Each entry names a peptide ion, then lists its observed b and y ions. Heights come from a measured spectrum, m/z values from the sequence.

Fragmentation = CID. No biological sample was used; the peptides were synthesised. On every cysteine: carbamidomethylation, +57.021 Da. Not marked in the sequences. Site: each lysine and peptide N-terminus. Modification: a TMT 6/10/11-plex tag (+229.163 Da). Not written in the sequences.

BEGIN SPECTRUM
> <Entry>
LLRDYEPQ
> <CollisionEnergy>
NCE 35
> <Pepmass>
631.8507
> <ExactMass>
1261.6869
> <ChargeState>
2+
#m/z|Rel. Int. (%)|ion
244.13|25.0|y2+
343.25|5.0|b1+
364.24|28.0|b4++
373.17|2.0|y3+
445.77|8.0|b5++
456.34|6.0|b2+
510.29|100.0|b6++
536.24|3.0|y4+
558.82|33.0|b7++
612.44|2.0|b3+
727.47|15.0|b4+
807.36|2.0|y6+
890.53|4.0|b5+
920.45|7.0|y7+
1019.57|29.0|b6+
END SPECTRUM

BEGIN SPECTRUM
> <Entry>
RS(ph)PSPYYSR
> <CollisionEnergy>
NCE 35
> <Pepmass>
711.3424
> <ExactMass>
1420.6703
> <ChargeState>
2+
#m/z|Rel. Int. (%)|ion
262.15|3.0|y2+
343.17|7.0|y5++
369.18|4.0|b4++
386.27|26.0|b1+
417.71|1.0|b5++
425.21|5.0|y3+
435.21|1.0|y7++
499.24|2.0|b6++
553.27|5.0|b2+
580.77|6.0|b7++
588.28|5.0|y4+
624.29|5.0|b8++
650.32|4.0|b3+
685.33|65.0|y5+
737.35|3.0|b4+
772.36|3.0|y6+
834.41|3.0|b5+
869.42|100.0|y7+
997.47|3.0|b6+
1036.41|11.0|y8+
1160.53|6.0|b7+
1247.57|3.0|b8+
END SPECTRUM

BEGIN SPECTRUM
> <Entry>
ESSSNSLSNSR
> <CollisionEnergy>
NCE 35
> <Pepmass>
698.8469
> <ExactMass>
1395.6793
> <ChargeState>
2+
#m/z|Rel. Int. (%)|ion
262.15|10.0|y2+
288.66|5.0|y5++
332.17|6.7|y6++
359.21|33.3|b1+
376.19|13.3|y3+
446.24|25.0|b2+
463.23|20.0|y4+
533.28|21.7|b3+
576.31|11.7|y5+
620.31|15.0|b4+
663.34|100.0|y6+
734.35|21.7|b5+
777.38|13.3|y7+
821.38|21.7|b6+
864.42|11.7|y8+
934.47|46.7|b7+
951.45|20.0|y9+
1021.50|45.0|b8+
1038.48|41.7|y10+
1135.54|20.0|b9+
1222.57|28.3|b10+
END SPECTRUM

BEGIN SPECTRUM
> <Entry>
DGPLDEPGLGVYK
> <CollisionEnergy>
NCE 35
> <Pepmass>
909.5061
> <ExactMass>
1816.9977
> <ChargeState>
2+
#m/z|Rel. Int. (%)|ion
345.20|19.0|b1+
376.28|12.0|y1+
402.22|5.0|b2+
499.27|2.0|b3+
539.34|17.0|y2+
612.36|6.0|b4+
638.41|4.0|y3+
695.43|12.0|y4+
727.38|100.0|b5+
808.51|3.0|y5+
856.42|36.0|b6+
865.53|7.0|y6+
962.59|41.0|y7+
1010.50|2.0|b8+
1091.63|33.0|y8+
1123.58|5.0|b9+
1180.60|2.0|b10+
1206.66|4.0|y9+
1279.67|4.0|b11+
1416.79|1.0|y11+
1442.74|2.0|b12+
1473.82|6.0|y12+
END SPECTRUM

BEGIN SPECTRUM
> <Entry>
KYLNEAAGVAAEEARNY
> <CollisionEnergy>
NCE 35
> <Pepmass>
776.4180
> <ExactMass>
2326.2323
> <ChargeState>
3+
#m/z|Rel. Int. (%)|ion
294.22|3.0|b1++
296.12|1.0|y2+
375.75|9.0|b2++
432.29|11.0|b3++
452.23|4.0|y3+
489.31|17.0|b4++
523.26|35.0|y4+
540.26|18.0|y10++
553.83|51.0|b5++
575.78|11.0|y11++
587.43|5.0|b1+
589.35|55.0|b6++
611.30|4.0|y12++
624.87|49.0|b7++
652.30|19.0|y5+
653.38|100.0|b8++
702.92|62.0|b9++
732.84|1.0|y14++
738.43|73.0|b10++
750.49|3.0|b2+
781.35|11.0|y6+
789.38|2.0|y15++
838.47|26.0|b12++
852.38|39.0|y7+
863.58|3.0|b3+
903.00|35.0|b13++
923.42|66.0|y8+
938.51|7.0|b14++
977.62|4.0|b4+
1016.57|8.0|b15++
1022.49|12.0|y9+
1073.59|4.0|b16++
1079.51|38.0|y10+
1106.66|4.0|b5+
1150.55|22.0|y11+
1177.70|4.0|b6+
1221.59|12.0|y12+
1248.74|4.0|b7+
1305.76|4.0|b8+
1350.63|3.0|y13+
1404.83|2.0|b9+
1464.67|4.0|y14+
END SPECTRUM

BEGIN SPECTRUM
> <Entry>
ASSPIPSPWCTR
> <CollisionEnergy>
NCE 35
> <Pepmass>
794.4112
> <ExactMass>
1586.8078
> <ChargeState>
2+
#m/z|Rel. Int. (%)|ion
276.17|2.0|y2+
301.21|18.0|b1+
388.24|21.0|b2+
436.20|4.0|y3+
475.27|39.0|b3+
572.32|5.0|b4+
622.28|3.0|y4+
644.31|2.0|y11++
685.41|84.0|b5+
719.33|22.0|y5+
782.46|1.0|b6+
806.36|4.0|y6+
869.49|26.0|b7+
903.41|100.0|y7+
966.55|1.0|b8+
1016.50|7.0|y8+
1113.55|84.0|y9+
1152.63|8.0|b9+
1200.58|22.0|y10+
1287.61|30.0|y11+
1312.66|3.0|b10+
1413.70|7.0|b11+
END SPECTRUM

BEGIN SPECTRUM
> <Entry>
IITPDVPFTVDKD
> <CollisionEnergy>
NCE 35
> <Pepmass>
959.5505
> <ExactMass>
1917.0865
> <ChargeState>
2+
#m/z|Rel. Int. (%)|ion
343.25|43.8|b1+
456.34|58.4|b2+
491.30|87.6|y2+
525.79|3.4|y7++
557.39|74.2|b3+
606.33|15.7|y3+
654.44|2.2|b4+
681.36|4.5|y10++
705.40|10.1|y4+
731.89|3.4|y11++
769.47|100.0|b5+
788.43|3.4|y12++
806.45|13.5|y5+
868.53|40.5|b6+
1050.57|70.8|y7+
1112.66|1.1|b8+
1149.64|57.3|y8+
1213.70|4.5|b9+
1264.66|5.6|y9+
1312.77|2.2|b10+
1361.71|49.4|y10+
1427.80|15.7|b11+
1462.76|14.6|y11+
1575.85|11.2|y12+
END SPECTRUM

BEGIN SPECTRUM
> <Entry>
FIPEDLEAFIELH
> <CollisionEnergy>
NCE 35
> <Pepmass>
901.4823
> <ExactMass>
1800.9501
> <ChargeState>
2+
#m/z|Rel. Int. (%)|ion
269.16|11.9|y2+
365.20|6.0|y6++
377.24|56.7|b1+
398.20|25.4|y3+
490.32|100.0|b2+
511.29|22.4|y4+
543.78|3.0|y9++
587.38|31.3|b3+
656.82|7.5|y11++
658.36|22.4|y5+
713.37|16.4|y12++
716.42|46.3|b4+
729.39|46.3|y6+
831.45|95.5|b5+
858.44|61.2|y7+
944.53|23.9|b6+
971.52|43.3|y8+
1073.57|65.7|b7+
1086.55|17.9|y9+
1144.61|82.1|b8+
1291.68|65.7|b9+
1312.64|94.1|y11+
1404.76|59.7|b10+
1425.73|11.9|y12+
1533.80|86.6|b11+
1646.89|83.6|b12+
END SPECTRUM

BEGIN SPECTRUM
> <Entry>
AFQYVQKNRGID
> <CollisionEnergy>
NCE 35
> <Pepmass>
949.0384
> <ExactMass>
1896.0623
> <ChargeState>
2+
#m/z|Rel. Int. (%)|ion
301.21|8.0|b1+
448.28|8.0|b2+
460.25|2.0|y4+
466.28|1.0|y6++
574.29|7.0|y5+
576.33|16.0|b3+
661.37|4.0|y9++
662.39|4.0|b7++
719.42|10.0|b8++
725.40|4.0|y10++
739.40|19.0|b4+
797.47|35.0|b9++
798.94|14.0|y11++
825.98|36.0|b10++
838.47|16.0|b5+
882.52|100.0|b11++
931.55|98.0|y6+
966.52|7.0|b6+
1059.61|10.0|y7+
1158.68|13.0|y8+
1321.74|10.0|y9+
1323.78|9.0|b7+
1437.83|3.0|b8+
1449.80|6.0|y10+
1596.87|9.0|y11+
1650.95|2.0|b10+
END SPECTRUM